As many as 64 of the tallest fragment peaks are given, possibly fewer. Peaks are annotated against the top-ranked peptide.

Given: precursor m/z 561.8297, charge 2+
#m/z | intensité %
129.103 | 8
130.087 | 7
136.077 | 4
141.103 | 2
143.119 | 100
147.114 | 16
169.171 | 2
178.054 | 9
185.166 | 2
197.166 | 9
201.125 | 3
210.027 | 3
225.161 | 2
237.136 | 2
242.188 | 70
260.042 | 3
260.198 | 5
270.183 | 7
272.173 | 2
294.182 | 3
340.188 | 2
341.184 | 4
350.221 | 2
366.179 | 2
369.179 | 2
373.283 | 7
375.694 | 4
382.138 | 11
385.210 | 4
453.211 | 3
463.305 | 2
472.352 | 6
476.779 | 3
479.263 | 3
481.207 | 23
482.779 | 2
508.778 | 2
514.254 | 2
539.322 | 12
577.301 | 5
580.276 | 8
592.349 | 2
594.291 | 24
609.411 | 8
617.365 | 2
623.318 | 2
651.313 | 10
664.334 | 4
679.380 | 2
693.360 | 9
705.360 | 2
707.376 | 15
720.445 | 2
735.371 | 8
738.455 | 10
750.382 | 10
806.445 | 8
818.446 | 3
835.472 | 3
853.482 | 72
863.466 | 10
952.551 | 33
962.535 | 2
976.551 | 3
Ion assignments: y1 (147.114); y2 (260.198); y3 (373.283); y4 (472.352); y5 (609.411); y6 (738.455); y7 (853.482); y8 (952.551); y8(2+) (476.779); b2 (270.183); b3 (385.210); b4 (514.254); b5 (651.313); b6 (750.382); b6(2+) (375.694); b7 (863.466); b8 (976.551); y1-H2O (129.103); y1-NH3 (130.087); y6-H2O (720.445); y7-H2O (835.472); a1 (143.119); a2 (242.188); a5 (623.318); int(HV) (237.136); int(HVL) (350.221); int(EHV) (366.179); int(DEH) (382.138); int(HVLI) (463.305); int(EHVL) (479.263); int(VDEH) (481.207)
Likeliest peptide: (+57.02)-LVDEHVLIK (85%)
Elemental formula: C51H87N13O15
Mass error: +0.3 ppm
Bonds covered: 8 of 8
Taxon: Kuenenia stuttgartiensis

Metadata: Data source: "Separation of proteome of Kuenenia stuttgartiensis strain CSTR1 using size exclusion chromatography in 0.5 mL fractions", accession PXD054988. Taxon: Candidatus Kuenenia stuttgartensis. Experimental condition: run type: fraction series; strain: CSTR1; material: cell extract; extract: size exclusion fraction F18 (0.5 mL); fraction: F18. Protease: trypsin. Note that the data were acquired on Orbitrap Fusion with HCD fragmentation.